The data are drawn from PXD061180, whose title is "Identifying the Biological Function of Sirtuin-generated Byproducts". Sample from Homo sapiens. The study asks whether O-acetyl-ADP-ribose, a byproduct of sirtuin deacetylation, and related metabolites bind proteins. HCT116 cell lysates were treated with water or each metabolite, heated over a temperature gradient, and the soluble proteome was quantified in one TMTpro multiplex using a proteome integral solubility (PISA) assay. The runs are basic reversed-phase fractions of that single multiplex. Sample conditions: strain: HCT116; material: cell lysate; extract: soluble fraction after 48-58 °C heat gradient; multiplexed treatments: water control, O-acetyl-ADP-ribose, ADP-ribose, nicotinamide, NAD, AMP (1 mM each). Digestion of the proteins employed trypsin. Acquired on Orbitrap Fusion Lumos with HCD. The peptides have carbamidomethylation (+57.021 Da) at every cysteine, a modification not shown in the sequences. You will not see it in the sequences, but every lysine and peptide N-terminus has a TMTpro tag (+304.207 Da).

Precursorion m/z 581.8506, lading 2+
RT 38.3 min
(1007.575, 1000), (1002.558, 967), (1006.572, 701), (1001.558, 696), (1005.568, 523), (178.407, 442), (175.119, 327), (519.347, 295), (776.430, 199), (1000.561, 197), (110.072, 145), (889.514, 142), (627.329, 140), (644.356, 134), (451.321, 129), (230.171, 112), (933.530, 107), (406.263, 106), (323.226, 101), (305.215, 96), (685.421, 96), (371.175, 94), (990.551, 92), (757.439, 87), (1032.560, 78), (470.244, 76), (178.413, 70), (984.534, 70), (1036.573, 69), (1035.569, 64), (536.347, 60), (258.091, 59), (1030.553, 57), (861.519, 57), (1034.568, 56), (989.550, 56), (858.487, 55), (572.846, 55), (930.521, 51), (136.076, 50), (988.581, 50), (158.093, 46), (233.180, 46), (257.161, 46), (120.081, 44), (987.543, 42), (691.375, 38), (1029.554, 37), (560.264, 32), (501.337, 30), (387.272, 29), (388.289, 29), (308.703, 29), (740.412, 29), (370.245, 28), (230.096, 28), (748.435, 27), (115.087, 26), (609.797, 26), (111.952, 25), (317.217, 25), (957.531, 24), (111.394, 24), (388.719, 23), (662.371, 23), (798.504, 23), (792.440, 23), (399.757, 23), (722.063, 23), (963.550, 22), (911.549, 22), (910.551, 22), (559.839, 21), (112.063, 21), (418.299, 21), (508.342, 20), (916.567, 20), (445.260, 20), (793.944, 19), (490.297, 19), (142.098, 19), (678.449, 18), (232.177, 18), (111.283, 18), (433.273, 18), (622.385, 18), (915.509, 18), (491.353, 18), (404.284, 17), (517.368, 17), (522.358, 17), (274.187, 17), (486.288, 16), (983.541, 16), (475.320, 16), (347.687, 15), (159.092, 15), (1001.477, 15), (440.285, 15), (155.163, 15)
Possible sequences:
- TLPCLVR	0.90
Monoisotopic mass: 1161.6865 Da; Share of listed intensity explained: 21%; Bonds covered: 5 of 6; Protein's organism: Homo sapiens; Order taken from the database: P3-C4
Fragment assignments:
| m/z | ion |
|---|---|
| 175.119 | y1 |
| 519.347 | b2 |
| 776.430 | b4 |
| 889.514 | b5 |
| 627.329 | y5-NH3 |
| 644.356 | y5 |
| 406.263 | b1 |
| 305.215 | intact tag |
| 757.439 | y6 |
| 861.519 | a5 |
| 572.846 | precursor-H2O 2+ |
| 988.581 | b6 |
| 158.093 | y1-NH3 |
| 257.161 | y2-NH3 |
| 501.337 | b2-H2O |
| 387.272 | y3 |
| 740.412 | y6-NH3 |
| 370.245 | y3-NH3 |
| 748.435 | a4 |
| 491.353 | a2 |
| 274.187 | y2 |